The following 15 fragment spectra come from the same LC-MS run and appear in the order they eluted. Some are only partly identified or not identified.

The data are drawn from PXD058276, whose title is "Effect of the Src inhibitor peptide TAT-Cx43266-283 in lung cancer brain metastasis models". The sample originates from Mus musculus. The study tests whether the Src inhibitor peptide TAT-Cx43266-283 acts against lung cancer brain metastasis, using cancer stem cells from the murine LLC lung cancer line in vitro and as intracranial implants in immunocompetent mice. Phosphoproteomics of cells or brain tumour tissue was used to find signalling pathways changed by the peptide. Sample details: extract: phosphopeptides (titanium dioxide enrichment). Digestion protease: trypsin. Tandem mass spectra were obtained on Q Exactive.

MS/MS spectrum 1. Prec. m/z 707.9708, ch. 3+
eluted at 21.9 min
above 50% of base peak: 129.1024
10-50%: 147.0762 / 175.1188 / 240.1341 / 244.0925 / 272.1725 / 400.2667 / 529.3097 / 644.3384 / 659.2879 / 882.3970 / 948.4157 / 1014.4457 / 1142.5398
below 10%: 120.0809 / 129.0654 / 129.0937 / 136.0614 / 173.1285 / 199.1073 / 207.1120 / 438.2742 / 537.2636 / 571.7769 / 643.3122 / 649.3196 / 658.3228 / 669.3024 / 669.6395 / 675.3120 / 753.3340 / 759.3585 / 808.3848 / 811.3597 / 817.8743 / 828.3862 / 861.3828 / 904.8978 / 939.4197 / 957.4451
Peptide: KSSSFSEEKGES(+79.97)DDEKPR (0.99)
Fragment annotation: {"y1": 175.1188, "y2": 272.1725, "y3": 400.2667, "y4": 529.3097, "y5": 644.3384, "y6": 759.3585, "b5": 537.2636, "b7": 753.3340, "b8": 882.3970, "y7-H3PO4": 828.3862, "y8-H3PO4": 957.4451, "y9-H3PO4": 1014.4457, "y10-H3PO4": 1142.5398, "y10-H3PO4^2": 571.7769, "y14-H3PO4^2": 817.8743, "y15-H3PO4^2": 861.3828, "y16-H3PO4^2": 904.8978, "y17-H3PO4^2": 948.4157, "b2-NH3": 199.1073, "parent-H3PO4^3": 675.3120, "imm F": 120.0809}

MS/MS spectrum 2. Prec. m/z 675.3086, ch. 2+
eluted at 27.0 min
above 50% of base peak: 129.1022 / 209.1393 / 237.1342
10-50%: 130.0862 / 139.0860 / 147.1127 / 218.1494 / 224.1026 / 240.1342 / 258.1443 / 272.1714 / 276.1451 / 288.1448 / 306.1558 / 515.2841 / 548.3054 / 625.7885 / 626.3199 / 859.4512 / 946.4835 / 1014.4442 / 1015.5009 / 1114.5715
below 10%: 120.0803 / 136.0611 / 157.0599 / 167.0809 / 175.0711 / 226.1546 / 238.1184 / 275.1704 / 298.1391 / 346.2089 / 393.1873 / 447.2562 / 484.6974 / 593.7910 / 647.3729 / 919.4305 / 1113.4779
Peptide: HVS(+79.97)SPDVTTAQK (0.85); or HVSS(+79.97)PDVTTAQK (0.10)
Fragment annotation (best match): {"y1": 147.1127, "y2": 275.1704, "y3": 346.2089, "y4": 447.2562, "y5": 548.3054, "y6": 647.3729, "y8": 859.4512, "y9": 946.4835, "y10": 1113.4779, "b2": 237.1342, "y1-H2O": 129.1022, "y1-NH3": 130.0862, "y2-NH3": 258.1443, "y10-H3PO4": 1015.5009, "y11-H3PO4": 1114.5715, "b3-H3PO4": 306.1558, "b4-H3PO4": 393.1873, "a2": 209.1393, "parent-H3PO4^2": 626.3199}

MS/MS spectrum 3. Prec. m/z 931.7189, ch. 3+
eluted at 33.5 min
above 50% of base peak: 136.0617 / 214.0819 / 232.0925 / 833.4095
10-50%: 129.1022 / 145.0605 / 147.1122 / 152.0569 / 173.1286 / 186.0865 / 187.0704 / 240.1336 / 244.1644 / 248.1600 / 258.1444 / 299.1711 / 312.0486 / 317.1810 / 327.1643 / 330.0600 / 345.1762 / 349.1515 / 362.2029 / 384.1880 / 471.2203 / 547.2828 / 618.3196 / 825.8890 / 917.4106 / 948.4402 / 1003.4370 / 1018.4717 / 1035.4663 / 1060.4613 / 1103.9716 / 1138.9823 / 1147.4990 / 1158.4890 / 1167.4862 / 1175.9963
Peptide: SGSLGSSNGDS(+79.97)DTEREVSDSQAGQNTK (0.75); or SGSLGSSNGDSDT(+79.97)EREVSDSQAGQNTK (0.20)
Fragment annotation (best match): {"y1": 147.1122, "y2": 248.1600, "y3": 362.2029, "y5": 547.2828, "y6": 618.3196, "y8": 833.4095, "y9": 948.4402, "y10": 1035.4663, "b2": 145.0605, "b3": 232.0925, "b4": 345.1762, "y1-H2O": 129.1022, "y17-H3PO4^2": 917.4106, "y19-H3PO4^2": 1003.4370, "y20-H3PO4^2": 1060.4613, "y21-H3PO4^2": 1103.9716, "y22-H3PO4^2": 1147.4990, "y23-H3PO4^2": 1175.9963, "b3-H2O": 214.0819, "b4-H2O": 327.1643, "b5-H2O": 384.1880, "b6-H2O": 471.2203, "b24-H3PO4^2": 1167.4862, "a4": 317.1810, "GQ internal": 186.0865, "GSL-H2O internal": 240.1336, "GSL internal": 258.1444}

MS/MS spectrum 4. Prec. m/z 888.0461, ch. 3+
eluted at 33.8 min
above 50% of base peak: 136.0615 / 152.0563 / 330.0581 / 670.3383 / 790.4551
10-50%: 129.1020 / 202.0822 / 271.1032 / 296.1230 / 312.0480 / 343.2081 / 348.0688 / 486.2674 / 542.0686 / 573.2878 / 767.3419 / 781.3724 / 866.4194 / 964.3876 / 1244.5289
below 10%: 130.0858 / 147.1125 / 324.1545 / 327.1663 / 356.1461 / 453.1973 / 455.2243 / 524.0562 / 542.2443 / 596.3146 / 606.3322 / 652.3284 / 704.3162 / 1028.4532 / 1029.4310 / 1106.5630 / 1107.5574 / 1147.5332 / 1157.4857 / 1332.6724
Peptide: SNS(+79.97)PENRVPTQQSEDDQPPEEAK (0.90)
Fragment annotation: {"y1": 147.1125, "y5": 573.2878, "y6": 670.3383, "y9": 1028.4532, "y10": 1157.4857, "y11": 1244.5289, "y20^2": 1147.5332, "b2": 202.0822, "b8": 964.3876, "y1-H2O": 129.1020, "y1-NH3": 130.0858, "y6-H2O": 652.3284, "y7-NH3": 781.3724, "b3-H3PO4": 271.1032, "b7-H3PO4": 767.3419, "b8-H3PO4": 866.4194, "PPE internal": 324.1545, "PTQ internal": 327.1663, "PEE internal": 356.1461, "PPEE internal": 453.1973, "PTQQ internal": 455.2243, "PENRV internal": 596.3146}

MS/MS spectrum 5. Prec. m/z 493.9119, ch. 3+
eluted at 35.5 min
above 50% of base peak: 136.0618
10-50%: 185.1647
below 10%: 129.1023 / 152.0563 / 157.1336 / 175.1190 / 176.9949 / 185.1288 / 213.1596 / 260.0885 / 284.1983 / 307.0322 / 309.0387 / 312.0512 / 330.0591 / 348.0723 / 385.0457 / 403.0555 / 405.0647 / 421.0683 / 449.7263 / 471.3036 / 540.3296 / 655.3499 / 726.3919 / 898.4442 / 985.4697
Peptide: VIAISGDADS(+79.97)PAKR (0.99)
Fragment annotation: {"y1": 175.1190, "y4": 471.3036, "b2": 213.1596, "b3": 284.1983, "y5-H3PO4": 540.3296, "y6-H3PO4": 655.3499, "y7-H3PO4": 726.3919, "y9-H3PO4": 898.4442, "y9-H3PO4^2": 449.7263, "y10-H3PO4": 985.4697, "a2": 185.1647, "SGD internal": 260.0885}

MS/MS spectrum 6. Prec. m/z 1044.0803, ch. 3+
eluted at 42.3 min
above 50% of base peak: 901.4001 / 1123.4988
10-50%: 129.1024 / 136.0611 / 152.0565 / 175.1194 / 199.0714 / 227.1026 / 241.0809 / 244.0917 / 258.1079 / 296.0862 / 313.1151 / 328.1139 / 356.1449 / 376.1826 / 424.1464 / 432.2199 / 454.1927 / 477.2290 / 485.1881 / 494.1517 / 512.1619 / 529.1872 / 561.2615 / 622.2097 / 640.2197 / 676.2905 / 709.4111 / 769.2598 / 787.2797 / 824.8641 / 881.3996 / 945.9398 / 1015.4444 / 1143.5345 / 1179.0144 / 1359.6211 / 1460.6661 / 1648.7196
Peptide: ES(+79.97)ESDQEPEEEIGMTSEKNPQDEQER (0.55); or ESES(+79.97)DQEPEEEIGMTSEKNPQDEQER (0.45)
Fragment annotation (best match): {"y1": 175.1194, "y3": 432.2199, "y4": 561.2615, "y5": 676.2905, "y7": 901.4001, "y8": 1015.4444, "y9": 1143.5345, "y11": 1359.6211, "y12": 1460.6661, "y14": 1648.7196, "y14^2": 824.8641, "y15^2": 881.3996, "y16^2": 945.9398, "y19^2": 1123.4988, "y20-H2O^2": 1179.0144, "b2-H3PO4": 199.0714, "b3-H3PO4": 328.1139, "b7-H3PO4": 787.2797, "EP internal": 227.1026, "DQ internal": 244.0917, "QE internal": 258.1079, "EPE internal": 356.1449, "EPEE internal": 485.1881}

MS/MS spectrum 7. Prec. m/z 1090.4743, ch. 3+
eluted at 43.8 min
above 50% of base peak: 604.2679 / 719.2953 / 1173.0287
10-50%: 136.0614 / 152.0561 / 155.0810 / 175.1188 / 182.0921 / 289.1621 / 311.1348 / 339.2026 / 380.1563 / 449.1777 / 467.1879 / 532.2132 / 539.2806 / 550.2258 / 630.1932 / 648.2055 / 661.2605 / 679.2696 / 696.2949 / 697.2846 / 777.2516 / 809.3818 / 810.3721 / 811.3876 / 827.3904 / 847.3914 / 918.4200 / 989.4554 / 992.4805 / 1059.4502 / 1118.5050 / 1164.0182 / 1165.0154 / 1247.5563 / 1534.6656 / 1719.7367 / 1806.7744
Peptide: QAQSS(+79.97)TEIPLQAESGQGTEEEAAKDGEENR (0.40); or QAQS(+79.97)STEIPLQAESGQGTEEEAAKDGEENR (0.30); or QAQSST(+79.97)EIPLQAESGQGTEEEAAKDGEENR (0.15)
Fragment annotation (best match): {"y1": 175.1188, "y2": 289.1621, "y5": 604.2679, "y6": 719.2953, "y7": 847.3914, "y8": 918.4200, "y9": 989.4554, "y10": 1118.5050, "y11": 1247.5563, "y14": 1534.6656, "y16": 1719.7367, "y17": 1806.7744, "y22^2": 1173.0287, "y20-NH3^2": 1059.4502, "y22-H2O^2": 1164.0182, "b2-H2O": 182.0921, "b3-NH3": 311.1348, "b8-H3PO4": 827.3904, "PLQ internal": 339.2026, "PLQAE internal": 539.2806}

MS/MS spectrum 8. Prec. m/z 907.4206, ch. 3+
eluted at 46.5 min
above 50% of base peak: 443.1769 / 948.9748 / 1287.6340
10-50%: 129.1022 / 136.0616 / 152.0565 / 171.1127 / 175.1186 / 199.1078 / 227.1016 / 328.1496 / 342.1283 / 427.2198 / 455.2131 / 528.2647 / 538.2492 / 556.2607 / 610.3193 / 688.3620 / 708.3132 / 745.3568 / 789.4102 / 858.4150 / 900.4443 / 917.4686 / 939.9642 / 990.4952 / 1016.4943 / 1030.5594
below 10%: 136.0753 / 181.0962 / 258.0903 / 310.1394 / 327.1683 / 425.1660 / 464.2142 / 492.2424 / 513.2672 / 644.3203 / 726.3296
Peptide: TPEDIST(+79.97)PPEGTKPC(+57.02)LQTPVTSER (0.95)
Fragment annotation: {"y1": 175.1186, "y4": 492.2424, "y6": 688.3620, "y7": 789.4102, "y8": 917.4686, "y9": 1030.5594, "y11": 1287.6340, "y11^2": 644.3203, "y16^2": 900.4443, "y17^2": 948.9748, "b2": 199.1078, "b3": 328.1496, "b4": 443.1769, "b5": 556.2607, "y17-H2O^2": 939.9642, "y18-H3PO4^2": 990.4952, "b2-H2O": 181.0962, "b3-H2O": 310.1394, "b4-H2O": 425.1660, "b5-H2O": 538.2492, "b7-H3PO4": 726.3296, "b13-H2O^2": 708.3132, "b19-H3PO4^2": 1016.4943, "a2": 171.1127, "a5": 528.2647, "PE internal": 227.1016, "PC(+57.02) internal": 258.0903, "QTP internal": 327.1683, "PED internal": 342.1283, "PEDI internal": 455.2131, "PEGTK internal": 513.2672, "PPEGTK internal": 610.3193}

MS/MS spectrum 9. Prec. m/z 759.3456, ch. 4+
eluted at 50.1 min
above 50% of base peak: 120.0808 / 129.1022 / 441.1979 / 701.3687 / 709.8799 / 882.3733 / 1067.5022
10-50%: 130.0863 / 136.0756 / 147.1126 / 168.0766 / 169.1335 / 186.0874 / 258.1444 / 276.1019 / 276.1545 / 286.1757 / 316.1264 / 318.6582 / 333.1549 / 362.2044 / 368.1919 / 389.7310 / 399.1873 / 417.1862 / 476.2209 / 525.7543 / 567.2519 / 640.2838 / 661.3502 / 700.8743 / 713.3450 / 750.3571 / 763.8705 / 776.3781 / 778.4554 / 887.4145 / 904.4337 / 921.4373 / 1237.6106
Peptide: QGFPDRES(+79.97)PVSDLTSTGLYQDKQEEK (0.90)
Fragment annotation: {"y1": 147.1126, "y2": 276.1545, "y5": 661.3502, "y6": 776.3781, "y7": 904.4337, "y8": 1067.5022, "y10": 1237.6106, "y12^2": 713.3450, "y13^2": 763.8705, "y16^2": 921.4373, "b2": 186.0874, "b3": 333.1549, "y1-H2O": 129.1022, "y1-NH3": 130.0863, "y2-H2O": 258.1444, "y7-NH3": 887.4145, "b2-H2O": 168.0766, "b3-NH3": 316.1264, "PVSD internal": 399.1873, "imm F": 120.0808, "imm Y": 136.0756}

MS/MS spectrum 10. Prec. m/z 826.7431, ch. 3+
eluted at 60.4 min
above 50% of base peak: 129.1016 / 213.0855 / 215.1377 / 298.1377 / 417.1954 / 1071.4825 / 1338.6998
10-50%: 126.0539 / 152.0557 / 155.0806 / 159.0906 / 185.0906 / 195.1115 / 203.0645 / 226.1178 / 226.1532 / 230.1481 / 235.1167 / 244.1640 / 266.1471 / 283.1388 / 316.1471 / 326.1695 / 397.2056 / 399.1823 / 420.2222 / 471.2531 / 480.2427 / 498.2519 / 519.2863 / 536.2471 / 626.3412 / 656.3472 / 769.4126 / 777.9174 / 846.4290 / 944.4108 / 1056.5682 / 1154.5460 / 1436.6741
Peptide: DSITPDIATKPGQPLFLDSAS(+79.97)PK (0.60); or DSITPDIATKPGQPLFLDS(+79.97)ASPK (0.30)
Fragment annotation (best match): {"y2": 244.1640, "y8": 944.4108, "y10": 1154.5460, "y13": 1436.6741, "b2": 203.0645, "b3": 316.1471, "b4": 417.1954, "y1-H2O": 129.1016, "y2-H2O": 226.1532, "y5-H3PO4": 471.2531, "y8-H3PO4": 846.4290, "y10-H3PO4": 1056.5682, "y13-H3PO4": 1338.6998, "b3-H2O": 298.1377, "b4-H2O": 399.1823, "PGQ internal": 283.1388, "PDI internal": 326.1695, "PDIA internal": 397.2056, "PDIAT internal": 498.2519}

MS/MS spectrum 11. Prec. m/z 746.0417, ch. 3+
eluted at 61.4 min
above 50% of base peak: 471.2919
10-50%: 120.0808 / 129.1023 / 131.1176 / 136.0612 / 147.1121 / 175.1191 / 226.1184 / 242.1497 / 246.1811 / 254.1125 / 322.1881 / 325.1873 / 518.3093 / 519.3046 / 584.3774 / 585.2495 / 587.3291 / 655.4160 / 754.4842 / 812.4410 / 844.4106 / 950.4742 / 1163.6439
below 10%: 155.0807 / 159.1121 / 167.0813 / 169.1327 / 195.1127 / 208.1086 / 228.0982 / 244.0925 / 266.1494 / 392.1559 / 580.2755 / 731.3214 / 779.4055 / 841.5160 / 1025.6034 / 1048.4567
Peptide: IQDTGDTILSS(+79.97)PSSVALPQVK (0.70); or IQDTGDTILS(+79.97)SPSSVALPQVK (0.30)
Fragment annotation (best match): {"y1": 147.1121, "y2": 246.1811, "y4": 471.2919, "y5": 584.3774, "y6": 655.4160, "y7": 754.4842, "y8": 841.5160, "y10": 1025.6034, "b2": 242.1497, "b7": 731.3214, "b8": 844.4106, "y1-H2O": 129.1023, "y16-H3PO4^2": 812.4410, "PQ internal": 226.1184, "QD internal": 244.0925, "PQV internal": 325.1873}

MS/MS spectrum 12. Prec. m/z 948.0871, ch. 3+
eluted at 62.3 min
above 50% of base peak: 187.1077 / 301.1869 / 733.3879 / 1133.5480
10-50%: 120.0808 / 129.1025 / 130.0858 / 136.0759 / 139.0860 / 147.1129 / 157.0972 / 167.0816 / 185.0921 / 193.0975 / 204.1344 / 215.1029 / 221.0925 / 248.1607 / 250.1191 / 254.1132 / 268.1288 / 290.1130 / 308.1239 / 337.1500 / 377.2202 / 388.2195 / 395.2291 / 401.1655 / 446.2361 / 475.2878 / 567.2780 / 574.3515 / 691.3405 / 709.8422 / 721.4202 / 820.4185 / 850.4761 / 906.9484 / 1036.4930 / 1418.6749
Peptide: GYSYFTGSS(+79.97)PPLSPSTPSESPTFSPGK (0.55); or GYSYFTGS(+79.97)SPPLSPSTPSESPTFSPGK (0.10); or GYSYFT(+79.97)GSSPPLSPSTPSESPTFSPGK (0.10); or GYSYFTGSSPPLS(+79.97)PSTPSESPTFSPGK (0.05)
Fragment annotation (best match): {"y1": 147.1129, "y2": 204.1344, "y3": 301.1869, "y4": 388.2195, "y7": 733.3879, "y8": 820.4185, "y10": 1036.4930, "y11": 1133.5480, "y11^2": 567.2780, "y14": 1418.6749, "y14^2": 709.8422, "y18^2": 906.9484, "b2": 221.0925, "b3": 308.1239, "y1-H2O": 129.1025, "y1-NH3": 130.0858, "y2-NH3": 187.1077, "b3-H2O": 290.1130, "a2": 193.0975, "SP-CO internal": 157.0972, "SP-H2O internal": 167.0816, "SP internal": 185.0921, "PPLS internal": 395.2291, "PSES internal": 401.1655, "imm F": 120.0808, "imm Y": 136.0759}

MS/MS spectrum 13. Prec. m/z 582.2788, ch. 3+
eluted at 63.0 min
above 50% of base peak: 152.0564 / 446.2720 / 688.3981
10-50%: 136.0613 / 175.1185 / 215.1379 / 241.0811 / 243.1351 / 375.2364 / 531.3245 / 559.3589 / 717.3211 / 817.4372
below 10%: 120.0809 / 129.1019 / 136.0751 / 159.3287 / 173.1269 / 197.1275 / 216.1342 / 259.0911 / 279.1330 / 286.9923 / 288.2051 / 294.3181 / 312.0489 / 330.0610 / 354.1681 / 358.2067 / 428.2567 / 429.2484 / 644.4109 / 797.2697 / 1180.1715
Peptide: SKS(+79.97)MTAELEELASIR (0.60); or SKSMT(+79.97)AELEELASIR (0.25); or S(+79.97)KSMTAELEELASIR (0.10)
Fragment annotation (best match): {"y1": 175.1185, "y2": 288.2051, "y3": 375.2364, "y4": 446.2720, "y5": 559.3589, "y6": 688.3981, "y7": 817.4372, "b2": 216.1342, "y3-NH3": 358.2067, "y4-H2O": 428.2567, "y4-NH3": 429.2484, "b7-H3PO4": 717.3211, "EL-CO internal": 215.1379, "EE-H2O internal": 241.0811, "EL internal": 243.1351, "EE internal": 259.0911}

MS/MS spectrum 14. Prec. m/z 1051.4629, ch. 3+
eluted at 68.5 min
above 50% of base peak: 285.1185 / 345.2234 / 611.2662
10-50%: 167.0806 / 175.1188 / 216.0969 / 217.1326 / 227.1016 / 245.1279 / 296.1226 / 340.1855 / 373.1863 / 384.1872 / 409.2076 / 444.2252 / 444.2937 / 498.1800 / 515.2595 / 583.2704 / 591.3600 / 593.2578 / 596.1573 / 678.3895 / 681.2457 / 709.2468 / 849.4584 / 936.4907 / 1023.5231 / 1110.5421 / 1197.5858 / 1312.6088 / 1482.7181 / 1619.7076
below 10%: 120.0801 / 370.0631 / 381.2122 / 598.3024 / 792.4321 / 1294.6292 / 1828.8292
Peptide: SDS(+79.97)PEIPFQAATGSSDGLDSSSSGNSFVGLR (0.85); or S(+79.97)DSPEIPFQAATGSSDGLDSSSSGNSFVGLR (0.10)
Fragment annotation (best match): {"y1": 175.1188, "y3": 345.2234, "y4": 444.2937, "y5": 591.3600, "y6": 678.3895, "y7": 792.4321, "y8": 849.4584, "y9": 936.4907, "y10": 1023.5231, "y11": 1110.5421, "y12": 1197.5858, "y13": 1312.6088, "y15": 1482.7181, "y19": 1828.8292, "b3": 370.0631, "b5": 596.1573, "b6": 709.2468, "b5-H3PO4": 498.1800, "b6-H3PO4": 611.2662, "a6": 681.2457, "PF-CO internal": 217.1326, "PE internal": 227.1016, "PF internal": 245.1279, "PEI internal": 340.1855, "PFQ internal": 373.1863, "PFQA internal": 444.2252, "PFQAA internal": 515.2595, "imm F": 120.0801}

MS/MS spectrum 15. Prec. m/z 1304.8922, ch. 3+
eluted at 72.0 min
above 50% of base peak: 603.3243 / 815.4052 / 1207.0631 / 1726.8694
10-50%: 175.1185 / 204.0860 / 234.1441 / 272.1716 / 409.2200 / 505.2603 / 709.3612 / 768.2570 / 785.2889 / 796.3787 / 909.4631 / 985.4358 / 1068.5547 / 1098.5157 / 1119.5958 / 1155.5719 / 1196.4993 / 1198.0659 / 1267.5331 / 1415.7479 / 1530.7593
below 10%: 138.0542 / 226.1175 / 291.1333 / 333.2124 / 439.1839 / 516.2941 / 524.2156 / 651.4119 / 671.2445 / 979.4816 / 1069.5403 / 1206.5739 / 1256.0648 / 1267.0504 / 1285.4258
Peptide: LPQSGSQSS(+79.97)MIPSPPEDDEEEDNDEPLLSGFGDVSK (0.25); or LPQSGSQS(+79.97)SMIPSPPEDDEEEDNDEPLLSGFGDVSK (0.20); or LPQS(+79.97)GSQSSMIPSPPEDDEEEDNDEPLLSGFGDVSK (0.20); or LPQSGS(+79.97)QSSMIPSPPEDDEEEDNDEPLLSGFGDVSK (0.20)
Fragment annotation (best match): {"y2": 234.1441, "y3": 333.2124, "y5": 505.2603, "y8": 796.3787, "y9": 909.4631, "y11": 1119.5958, "y23^2": 1267.0504, "b11": 1196.4993, "b10-H3PO4": 985.4358, "b11-H3PO4": 1098.5157, "PPED internal": 439.1839}